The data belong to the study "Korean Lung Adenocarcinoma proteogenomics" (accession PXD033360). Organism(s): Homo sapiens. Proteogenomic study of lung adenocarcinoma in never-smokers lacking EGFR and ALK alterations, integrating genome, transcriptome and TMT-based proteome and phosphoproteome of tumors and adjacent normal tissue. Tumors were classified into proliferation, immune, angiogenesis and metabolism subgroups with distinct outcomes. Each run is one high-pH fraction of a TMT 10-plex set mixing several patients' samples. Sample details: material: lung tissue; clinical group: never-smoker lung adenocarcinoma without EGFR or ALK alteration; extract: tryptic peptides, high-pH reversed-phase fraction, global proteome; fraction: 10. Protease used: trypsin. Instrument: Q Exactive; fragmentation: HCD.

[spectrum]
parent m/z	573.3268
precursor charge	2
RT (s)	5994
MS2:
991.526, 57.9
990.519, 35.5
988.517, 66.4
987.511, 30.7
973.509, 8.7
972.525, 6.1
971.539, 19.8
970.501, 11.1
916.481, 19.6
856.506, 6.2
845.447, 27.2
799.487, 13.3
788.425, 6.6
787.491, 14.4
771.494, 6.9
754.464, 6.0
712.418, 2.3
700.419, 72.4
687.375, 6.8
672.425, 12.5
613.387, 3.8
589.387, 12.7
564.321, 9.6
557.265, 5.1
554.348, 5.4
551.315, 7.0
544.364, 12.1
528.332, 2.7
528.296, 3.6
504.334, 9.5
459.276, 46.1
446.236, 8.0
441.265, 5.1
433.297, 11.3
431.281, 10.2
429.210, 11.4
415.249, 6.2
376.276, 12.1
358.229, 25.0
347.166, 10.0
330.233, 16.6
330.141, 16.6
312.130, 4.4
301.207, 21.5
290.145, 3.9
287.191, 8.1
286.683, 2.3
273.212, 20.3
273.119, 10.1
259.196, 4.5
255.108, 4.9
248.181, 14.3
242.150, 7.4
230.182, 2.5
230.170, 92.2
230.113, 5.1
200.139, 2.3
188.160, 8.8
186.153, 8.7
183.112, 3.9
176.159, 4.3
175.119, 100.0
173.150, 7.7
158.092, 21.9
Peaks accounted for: 175.119 -> y1, 290.145 -> y2, 347.166 -> y3, 446.236 -> y4, 687.375 -> y6, 788.425 -> y7, 845.447 -> y8, 301.207 -> b1, 358.229 -> b2, 459.276 -> b3, 700.419 -> b5, 799.487 -> b6, 856.506 -> b7, 971.539 -> b8, 158.092 -> y1-NH3, 273.119 -> y2-NH3, 330.141 -> y3-NH3, 429.210 -> y4-NH3, 557.265 -> y5-NH3, 441.265 -> b3-H2O, 554.348 -> b4-H2O, 273.212 -> a1, 330.233 -> a2, 431.281 -> a3, 672.425 -> a5, 771.494 -> a6, 564.321 -> p-H2O^2+, 242.150 -> int(LQ), 230.170 -> tag ion
Putative peptide: (tmt)-AGTLQVGDR
How sure: secure, 99%
Competing matches: none close
Modifications: a TMT 6/10/11-plex tag on the N-terminus
Formula: C45[13C]4H85N14[15N]O16
Calculated monoisotopic mass: 1144.6403 Da
Cleavages seen: 7 of 8
Organism: Homo sapiens
Neutral mass: 1144.639 Da
Order not fixed by the main ion series: L4-Q5